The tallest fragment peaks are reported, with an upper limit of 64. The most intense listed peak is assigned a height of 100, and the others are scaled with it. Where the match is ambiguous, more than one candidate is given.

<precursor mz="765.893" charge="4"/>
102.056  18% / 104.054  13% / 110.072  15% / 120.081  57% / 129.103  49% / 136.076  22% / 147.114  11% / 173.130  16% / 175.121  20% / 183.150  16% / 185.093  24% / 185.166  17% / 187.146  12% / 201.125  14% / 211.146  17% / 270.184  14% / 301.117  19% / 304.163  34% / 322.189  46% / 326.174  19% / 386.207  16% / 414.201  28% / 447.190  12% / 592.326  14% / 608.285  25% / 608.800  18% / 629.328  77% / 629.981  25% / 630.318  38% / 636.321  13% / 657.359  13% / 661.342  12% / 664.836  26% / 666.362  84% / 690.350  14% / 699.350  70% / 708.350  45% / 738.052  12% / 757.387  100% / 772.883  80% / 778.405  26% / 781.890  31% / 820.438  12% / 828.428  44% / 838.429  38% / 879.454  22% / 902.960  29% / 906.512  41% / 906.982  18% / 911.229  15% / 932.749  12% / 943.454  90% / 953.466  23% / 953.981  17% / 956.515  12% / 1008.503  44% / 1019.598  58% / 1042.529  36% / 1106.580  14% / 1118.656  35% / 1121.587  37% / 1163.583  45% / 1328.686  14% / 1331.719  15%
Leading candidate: EHLEAINHAEAISFLETLVDAGAPLDER
Chance of being right: 99%
Modifications: none
Molecular formula: C134H210N36O46
Calculated mass: 3059.5200 Da
Matched intensity: 49%
Cleavages seen: 14 of 27
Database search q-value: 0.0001
Protein: Fic family protein (DVU_2042, Q72AF3)
Organism: Nitratidesulfovibrio vulgaris
Precursor neutral mass: 3059.543 Da
Stretches of unproven order: E1-A11, G22-A23, P24-D26
Ion assignments: y1 175.121; y2 304.163; y5 629.328; y7 757.387; y8 828.428; y9 943.454; y10 1042.529; b11²⁺ 608.285; b12²⁺ 664.836; b13²⁺ 708.350; b14²⁺ 781.890; b15²⁺ 838.429; b16²⁺ 902.960; b17²⁺ 953.466; b13-H2O²⁺ 699.350; b14-H2O²⁺ 772.883; a1 102.056; int IS-CO 173.130; int PL-CO 183.150; int IS 201.125; int PL 211.146; int PLD 326.174; imm. H 110.072; imm. F 120.081

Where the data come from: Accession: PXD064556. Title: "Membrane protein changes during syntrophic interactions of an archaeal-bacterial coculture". Species in the dataset: Nitratidesulfovibrio vulgaris str. Hildenborough and Methanococcus maripaludis S2. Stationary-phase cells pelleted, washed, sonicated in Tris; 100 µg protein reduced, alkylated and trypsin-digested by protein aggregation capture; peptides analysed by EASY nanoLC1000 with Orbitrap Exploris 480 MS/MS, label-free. Conditions of this sample: material: whole cells; medium: CCMA medium, anaerobic, 37 °C; time: stationary phase. Enzymatic digestion was performed using trypsin. Acquisition: HCD on Orbitrap Exploris 480.